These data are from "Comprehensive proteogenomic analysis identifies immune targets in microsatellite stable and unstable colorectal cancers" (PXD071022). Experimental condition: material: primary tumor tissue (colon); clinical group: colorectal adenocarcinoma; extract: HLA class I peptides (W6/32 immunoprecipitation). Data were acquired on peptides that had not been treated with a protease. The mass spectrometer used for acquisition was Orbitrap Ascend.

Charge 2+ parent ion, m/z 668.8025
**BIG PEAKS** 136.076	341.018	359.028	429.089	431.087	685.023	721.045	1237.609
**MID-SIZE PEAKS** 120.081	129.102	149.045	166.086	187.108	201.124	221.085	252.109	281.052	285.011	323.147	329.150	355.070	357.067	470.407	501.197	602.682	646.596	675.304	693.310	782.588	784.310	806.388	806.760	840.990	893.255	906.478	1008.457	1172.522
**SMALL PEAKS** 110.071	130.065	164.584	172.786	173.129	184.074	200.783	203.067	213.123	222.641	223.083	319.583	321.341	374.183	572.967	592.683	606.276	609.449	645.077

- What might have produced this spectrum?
  NHAPWSISDYF - near certain

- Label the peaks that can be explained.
  166.09,y1
329.15,y2
252.11,b2
323.15,b3
606.28,b5
693.31,b6
806.39,b7
1008.46,b9
675.30,b6-H2O
110.07,immonium H
120.08,immonium F
136.08,immonium Y

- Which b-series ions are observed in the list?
  b2, b3, b5, b6, b7 and b9.

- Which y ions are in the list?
  y1 and y2.

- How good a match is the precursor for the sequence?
  Using the theoretical m/z of 668.8015, one obtains an error of +1.5 ppm.

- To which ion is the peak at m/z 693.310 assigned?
  m/z 693.310 = b6; the first 6 residues (NHAPWS), charge 1+.